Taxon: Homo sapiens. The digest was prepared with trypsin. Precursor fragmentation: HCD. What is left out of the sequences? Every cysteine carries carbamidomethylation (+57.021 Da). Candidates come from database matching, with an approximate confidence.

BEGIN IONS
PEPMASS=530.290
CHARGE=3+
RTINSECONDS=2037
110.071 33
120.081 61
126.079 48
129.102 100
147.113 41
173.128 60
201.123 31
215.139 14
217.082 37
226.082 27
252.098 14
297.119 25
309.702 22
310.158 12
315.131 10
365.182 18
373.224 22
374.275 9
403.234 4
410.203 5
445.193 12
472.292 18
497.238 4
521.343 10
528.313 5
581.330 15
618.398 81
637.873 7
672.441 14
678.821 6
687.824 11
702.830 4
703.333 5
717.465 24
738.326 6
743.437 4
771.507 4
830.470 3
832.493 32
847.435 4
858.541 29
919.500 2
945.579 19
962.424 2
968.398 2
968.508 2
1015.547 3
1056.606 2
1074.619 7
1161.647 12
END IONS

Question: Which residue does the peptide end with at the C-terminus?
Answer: K (lysine).

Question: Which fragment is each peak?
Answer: [(147.113, "y1"), (374.275, "y3"), (521.343, "y4"), (618.398, "y5"), (309.702, "y5++"), (717.465, "y6"), (832.493, "y7"), (945.579, "y8"), (1074.619, "y9"), (1161.647, "y10"), (581.330, "y10++"), (637.873, "y11++"), (315.131, "b3"), (129.102, "y1-H2O"), (1056.606, "y9-H2O"), (226.082, "b2-H2O"), (297.119, "b3-H2O"), (410.203, "b4-H2O"), (497.238, "b5-H2O"), (173.128, "int(LS-CO)"), (201.123, "int(LS)"), (217.082, "int(SE)"), (373.224, "int(PFK)"), (445.193, "int(SELD)"), (472.292, "int(VPFK)"), (120.081, "F immonium")]

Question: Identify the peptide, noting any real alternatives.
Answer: ENALSELDVPFKVK
Estimated confidence: very high

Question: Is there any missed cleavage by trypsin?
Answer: 1 missed: after K12.

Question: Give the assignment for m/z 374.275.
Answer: m/z 374.275 represents y3, namely the last 3 residues (KVK), charge 1+.

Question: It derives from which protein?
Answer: Intermembrane lipid transfer protein VPS13C (VPS13C, Q709C8), residues 45 to 58.

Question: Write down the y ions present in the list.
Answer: y1, y3, y4, y5, y6, y7, y8, y9, y10 and y11.